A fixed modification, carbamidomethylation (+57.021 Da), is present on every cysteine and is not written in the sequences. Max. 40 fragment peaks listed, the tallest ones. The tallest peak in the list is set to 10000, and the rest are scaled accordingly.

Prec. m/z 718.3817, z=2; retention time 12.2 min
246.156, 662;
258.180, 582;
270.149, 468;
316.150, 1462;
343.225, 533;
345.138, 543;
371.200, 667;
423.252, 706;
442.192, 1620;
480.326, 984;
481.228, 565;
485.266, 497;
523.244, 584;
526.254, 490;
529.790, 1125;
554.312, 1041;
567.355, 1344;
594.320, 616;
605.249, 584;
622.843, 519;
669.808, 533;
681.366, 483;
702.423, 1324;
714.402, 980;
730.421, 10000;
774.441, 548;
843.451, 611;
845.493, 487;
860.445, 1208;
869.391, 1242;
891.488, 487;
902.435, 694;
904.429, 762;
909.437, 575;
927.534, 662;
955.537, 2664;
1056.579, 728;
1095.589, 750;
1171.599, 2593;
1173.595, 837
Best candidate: LRPLSYPQTDVF - 99%
Error: -1.3 ppm
Share of listed intensity explained: 59%
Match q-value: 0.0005
Neutral mass: 1434.749 Da
Peptide ends: one end was not made by the enzyme
Marked peaks: {"481.23": "y4", "869.39": "y7 +YPQ", "480.33": "b4", "567.36": "b5 +S", "730.42": "b6 +Y", "955.54": "b8 +PQ", "1056.58": "b9 +T", "1171.60": "b10 +D", "702.42": "a6", "927.53": "a8", "316.15": "internal TDV", "345.14": "internal QTD", "442.19": "internal PQTD"}

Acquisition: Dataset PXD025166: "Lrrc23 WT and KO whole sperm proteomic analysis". The sample analysed here came from Mus musculus. Conditions of this sample: material: sperm; genotype: Lrrc23 knockout; extract: urea lysate, trypsin digest. Enzymatic digestion was performed using trypsin. Note that the instrument was timsTOF Pro.